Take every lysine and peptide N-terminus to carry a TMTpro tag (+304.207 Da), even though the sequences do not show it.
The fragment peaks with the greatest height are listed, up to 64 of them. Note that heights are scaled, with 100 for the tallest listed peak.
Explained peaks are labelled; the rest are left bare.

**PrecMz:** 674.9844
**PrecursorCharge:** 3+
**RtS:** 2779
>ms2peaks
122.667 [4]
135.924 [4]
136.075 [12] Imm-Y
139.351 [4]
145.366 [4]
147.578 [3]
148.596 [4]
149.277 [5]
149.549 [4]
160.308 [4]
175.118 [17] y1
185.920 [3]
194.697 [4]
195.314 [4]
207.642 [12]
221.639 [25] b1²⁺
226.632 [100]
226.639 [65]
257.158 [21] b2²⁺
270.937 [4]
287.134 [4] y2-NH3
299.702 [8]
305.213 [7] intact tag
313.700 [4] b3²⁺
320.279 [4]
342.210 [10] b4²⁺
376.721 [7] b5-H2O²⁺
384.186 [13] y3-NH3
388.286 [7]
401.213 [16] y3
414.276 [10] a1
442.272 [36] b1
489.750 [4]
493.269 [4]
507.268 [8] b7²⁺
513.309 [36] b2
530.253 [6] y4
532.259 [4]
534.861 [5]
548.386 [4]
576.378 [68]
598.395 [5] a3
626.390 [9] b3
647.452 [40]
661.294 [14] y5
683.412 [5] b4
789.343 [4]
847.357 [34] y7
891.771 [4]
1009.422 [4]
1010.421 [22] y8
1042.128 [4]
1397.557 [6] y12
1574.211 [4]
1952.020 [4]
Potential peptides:
1. HAIGSNEYGEMEPER [0.99]
Formula: C79[13C]7H132N22[15N]2O30S; Theoretical neutral mass: 2021.9437 Da; Share of listed intensity explained: 45%; Backbone bonds with an ion: 10 of 14; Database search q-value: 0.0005; Precursor neutral mass: 2021.931 Da; Order not fixed by the main ion series: S5-E7, G9-E10, P13-E14

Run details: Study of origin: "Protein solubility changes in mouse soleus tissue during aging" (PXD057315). The biological material was derived from Mus musculus. The sample: run type: fraction series; material: soleus muscle; fraction: 30. For digestion, trypsin was used. Note that the data were acquired on Orbitrap Exploris 480 with HCD fragmentation.